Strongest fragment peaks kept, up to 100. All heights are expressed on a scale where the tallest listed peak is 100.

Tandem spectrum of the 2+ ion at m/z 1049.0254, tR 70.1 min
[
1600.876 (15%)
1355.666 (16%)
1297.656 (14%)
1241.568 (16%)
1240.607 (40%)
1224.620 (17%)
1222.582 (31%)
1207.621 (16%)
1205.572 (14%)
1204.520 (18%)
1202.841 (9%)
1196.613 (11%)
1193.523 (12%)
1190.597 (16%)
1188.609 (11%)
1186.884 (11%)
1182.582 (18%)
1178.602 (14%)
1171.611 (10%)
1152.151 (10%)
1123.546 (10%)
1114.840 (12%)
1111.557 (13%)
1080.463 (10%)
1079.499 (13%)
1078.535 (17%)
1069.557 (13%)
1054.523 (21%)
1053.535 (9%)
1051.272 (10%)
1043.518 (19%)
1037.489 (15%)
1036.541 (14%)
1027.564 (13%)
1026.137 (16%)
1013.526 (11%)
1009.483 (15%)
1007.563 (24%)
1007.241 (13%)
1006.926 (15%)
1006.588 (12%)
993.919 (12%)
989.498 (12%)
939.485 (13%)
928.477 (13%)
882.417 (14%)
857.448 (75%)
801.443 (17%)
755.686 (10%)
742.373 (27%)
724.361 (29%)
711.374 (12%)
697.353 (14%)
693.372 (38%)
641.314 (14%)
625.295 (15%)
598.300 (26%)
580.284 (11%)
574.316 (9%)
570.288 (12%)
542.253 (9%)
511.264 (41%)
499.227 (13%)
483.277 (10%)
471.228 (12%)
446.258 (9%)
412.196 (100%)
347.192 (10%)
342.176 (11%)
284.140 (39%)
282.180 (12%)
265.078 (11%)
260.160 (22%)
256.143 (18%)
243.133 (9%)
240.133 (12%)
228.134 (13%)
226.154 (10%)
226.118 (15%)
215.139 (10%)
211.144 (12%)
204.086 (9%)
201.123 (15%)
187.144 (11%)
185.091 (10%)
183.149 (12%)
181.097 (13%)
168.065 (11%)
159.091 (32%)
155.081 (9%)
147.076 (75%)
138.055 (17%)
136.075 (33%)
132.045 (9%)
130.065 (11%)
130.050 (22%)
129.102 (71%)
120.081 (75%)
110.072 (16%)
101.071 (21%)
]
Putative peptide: VVGGQEATPNTWPWQVSLQ
Estimated probability: 99%
Precursor mass error: +1.7 ppm | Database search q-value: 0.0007 | Protein: Chymotrypsin-like elastase family member 2A (Cela2a, P05208) | Location: 31-49 | Measured neutral mass: 2096.036 Da | Order not shown by the fragments: V1-E6, P9-T11, P13-W14
Fragment matches:
y1+	147.08
y2+	260.16
y3+	347.19
y4+	446.26
y5+	574.32
y7+	857.45
y8+	1043.52
y11+	1355.67
b6+	570.29
b7+	641.31
b8+	742.37
b11+	1054.52
b12+	1240.61
y1-NH3+	130.05
y2-NH3+	243.13
b8-H2O+	724.36
b11-NH3+	1037.49
b12-H2O+	1222.58
int. VGGQ	342.18
int. PWQ	412.20
int. PNTW	499.23
int. PWQV	511.26
int. PWQVS	598.30
immonium Q	101.07
immonium W	159.09

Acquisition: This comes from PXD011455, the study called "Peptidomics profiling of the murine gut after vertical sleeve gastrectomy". Organism: Mus musculus. The sample: extract: 80% acetonitrile supernatant, HLB solid phase extraction, reduced and alkylated peptides. Enzyme field: none; sample not digested. Acquisition instrument: Q Exactive.